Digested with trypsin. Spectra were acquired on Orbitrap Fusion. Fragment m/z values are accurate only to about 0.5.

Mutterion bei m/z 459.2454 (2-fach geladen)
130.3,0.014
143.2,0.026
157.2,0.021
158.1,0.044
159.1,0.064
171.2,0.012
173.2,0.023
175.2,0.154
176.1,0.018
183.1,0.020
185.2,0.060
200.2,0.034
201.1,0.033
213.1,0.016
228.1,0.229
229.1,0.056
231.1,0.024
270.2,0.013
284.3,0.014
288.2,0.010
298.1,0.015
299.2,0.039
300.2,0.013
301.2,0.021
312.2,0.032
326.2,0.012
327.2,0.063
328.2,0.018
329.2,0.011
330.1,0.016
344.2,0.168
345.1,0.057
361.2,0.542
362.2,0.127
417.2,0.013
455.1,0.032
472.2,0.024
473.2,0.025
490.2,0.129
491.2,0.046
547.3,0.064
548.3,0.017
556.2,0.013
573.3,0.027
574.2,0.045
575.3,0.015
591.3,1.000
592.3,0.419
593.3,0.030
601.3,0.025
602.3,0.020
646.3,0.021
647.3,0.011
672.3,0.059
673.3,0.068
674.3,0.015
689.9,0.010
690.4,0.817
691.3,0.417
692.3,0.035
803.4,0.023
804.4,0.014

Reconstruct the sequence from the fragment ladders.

A precursor at m/z 459.2454 with charge 2+ means a neutral mass of 916.476 Da.

Here is the y series, read from the C-terminus and starting from water plus a proton (19.018):
y1 175.2: +156.2 = R
y2 361.2: +186.0 = W
y3 490.2: +129.0 = E
y4 591.3: +101.1 = T
y5 690.4: +99.1 = V
y6 803.4: +113.0 = L/I
Gap from the last y ion to MH+: 114.1 = a gap consistent with N, or G + G

The b series is read from the N-terminus and starts from a proton (1.007):
b? 228.1: +227.1 = possibly A + R, or K/Q + V, or L/I + N
b? 327.2: +99.1 = V

The steps fix <114.1>LVTEWR, where a mass stands for residues that they leave open. L stands for leucine or isoleucine, which have the same mass.

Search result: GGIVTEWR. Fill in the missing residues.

GG accounts for the 114.1 gap (calc. 114.043).
Its calculated mass is 916.477 Da, and the precursor gives 916.476.

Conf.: 99%
Peak assignments:
- y1-H2O, 157.2
- y1-NH3, 158.1
- Imm-W, 159.1
- y1, 175.2
- a3, 200.2
- b3, 228.1
- a4, 299.2
- b4, 327.2
- y2-NH3, 344.2
- y2, 361.2
- y2 isotope, 362.2
- y3-H2O, 472.2
- y3-NH3, 473.2
- y3, 490.2
- y3 isotope, 491.2
- y4-H2O, 573.3
- y4-NH3, 574.2
- y4-NH3 isotope, 575.3
- y4, 591.3
- y4 isotope, 592.3
- y5-H2O, 672.3
- y5-NH3, 673.3
- y5-NH3 isotope, 674.3
- y5, 690.4
- y5 isotope, 691.3
- y6, 803.4
- y6 isotope, 804.4